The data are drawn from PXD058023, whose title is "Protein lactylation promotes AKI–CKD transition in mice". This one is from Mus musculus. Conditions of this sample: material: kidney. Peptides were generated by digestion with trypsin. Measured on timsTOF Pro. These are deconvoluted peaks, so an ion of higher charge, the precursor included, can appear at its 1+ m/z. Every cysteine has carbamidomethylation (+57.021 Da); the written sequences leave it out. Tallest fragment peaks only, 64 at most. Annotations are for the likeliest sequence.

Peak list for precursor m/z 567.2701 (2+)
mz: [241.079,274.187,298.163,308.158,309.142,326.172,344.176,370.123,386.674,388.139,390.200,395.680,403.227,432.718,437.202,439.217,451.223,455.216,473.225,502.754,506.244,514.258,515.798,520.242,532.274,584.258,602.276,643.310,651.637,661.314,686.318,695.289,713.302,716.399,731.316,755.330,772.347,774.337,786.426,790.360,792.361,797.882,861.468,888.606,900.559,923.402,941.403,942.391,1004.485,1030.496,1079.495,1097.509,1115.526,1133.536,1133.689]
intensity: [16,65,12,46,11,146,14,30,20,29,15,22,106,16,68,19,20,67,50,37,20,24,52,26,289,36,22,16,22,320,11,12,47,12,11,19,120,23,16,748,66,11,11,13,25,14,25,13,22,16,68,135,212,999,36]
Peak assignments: 1133.536 precursor | 790.360 y6 | 661.314 y5 | 532.274 y4 | 326.172 b2-H2O | 772.347 y6-H2O | 403.227 y3 | 455.216 b3-H2O | 274.187 y2 | 473.225 b3 | 713.302 b5-H2O | 502.754 y7²⁺ | 584.258 b4-H2O | 370.123 internal EEE-H2O | 388.139 internal EEE | 941.403 b7-H2O | 514.258 y4-H2O | 1004.485 y7 | 602.276 b4 | 395.680 y6²⁺ | 386.674 y6-H2O²⁺ | 643.310 y5-H2O | 344.176 b2 | 942.391 b7-NH3 | 731.316 b5
Likeliest peptide: EK(hib)EEEEVR (confidence 0.90)
Modifications: hydroxyisobutyrylation on K2; Elemental formula: C46H76N12O21; Calculated mass: 1132.5248 Da; Mass error: +0.7 ppm; Intensity explained: 76%; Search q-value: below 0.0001; Protein match: DnaJ homolog subfamily C member 2 (Dnajc2, P54103); Protein positions: 325-332; Organism: Mus musculus